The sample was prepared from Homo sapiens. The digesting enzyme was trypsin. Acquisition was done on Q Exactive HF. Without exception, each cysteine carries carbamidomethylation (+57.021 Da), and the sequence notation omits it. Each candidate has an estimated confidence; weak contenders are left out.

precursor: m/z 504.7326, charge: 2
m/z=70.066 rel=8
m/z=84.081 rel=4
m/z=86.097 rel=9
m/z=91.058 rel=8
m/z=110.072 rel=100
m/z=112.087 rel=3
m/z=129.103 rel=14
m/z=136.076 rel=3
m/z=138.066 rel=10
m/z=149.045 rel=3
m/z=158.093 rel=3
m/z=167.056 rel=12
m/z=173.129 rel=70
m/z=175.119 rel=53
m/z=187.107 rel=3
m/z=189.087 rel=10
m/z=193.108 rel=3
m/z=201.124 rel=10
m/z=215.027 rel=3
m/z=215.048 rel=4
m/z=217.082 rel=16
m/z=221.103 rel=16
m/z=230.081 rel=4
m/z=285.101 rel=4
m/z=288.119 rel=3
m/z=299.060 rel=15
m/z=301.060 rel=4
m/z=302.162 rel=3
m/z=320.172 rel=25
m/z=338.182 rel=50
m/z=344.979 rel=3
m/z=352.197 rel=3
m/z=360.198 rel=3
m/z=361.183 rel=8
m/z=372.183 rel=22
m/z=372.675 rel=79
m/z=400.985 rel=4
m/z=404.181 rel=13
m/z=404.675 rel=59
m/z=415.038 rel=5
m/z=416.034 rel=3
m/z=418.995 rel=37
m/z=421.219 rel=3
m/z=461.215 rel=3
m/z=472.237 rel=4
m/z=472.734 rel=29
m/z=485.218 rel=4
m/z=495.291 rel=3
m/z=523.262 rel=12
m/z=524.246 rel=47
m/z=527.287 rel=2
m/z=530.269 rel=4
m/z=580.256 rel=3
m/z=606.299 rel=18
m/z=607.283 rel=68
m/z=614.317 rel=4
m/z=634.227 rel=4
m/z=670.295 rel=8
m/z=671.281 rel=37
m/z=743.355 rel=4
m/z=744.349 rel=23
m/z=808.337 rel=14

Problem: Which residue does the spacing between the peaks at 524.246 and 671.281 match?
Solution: They sit 147.035 apart, and that matches methionine (M) with oxidation (residue mass 147.035).

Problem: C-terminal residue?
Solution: The residue is arginine (R).

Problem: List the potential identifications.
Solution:
1. SLHM(ox)YAN(deam)R [98%]

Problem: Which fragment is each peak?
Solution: 86.097 -> L/I immonium, 110.072 -> H immonium, 112.087 -> R-NH3 immonium, 136.076 -> Y immonium, 158.093 -> y1-NH3, 173.129 -> a2, 175.119 -> y1, 201.124 -> b2, 285.101 -> internal HM(ox), 320.172 -> b3-H2O, 338.182 -> b3, 361.183 -> y3, 372.675 -> y6-CH4SO 2+, 404.675 -> y6 2+, 421.219 -> b4-CH4SO, 461.215 -> y7 2+, 472.734 -> prec-CH4SO 2+, 485.218 -> b4, 524.246 -> y4, 607.283 -> y5-CH4SO, 671.281 -> y5, 808.337 -> y6

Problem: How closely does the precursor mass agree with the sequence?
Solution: Referenced to the computed m/z of 504.7320, the error is +1.2 ppm.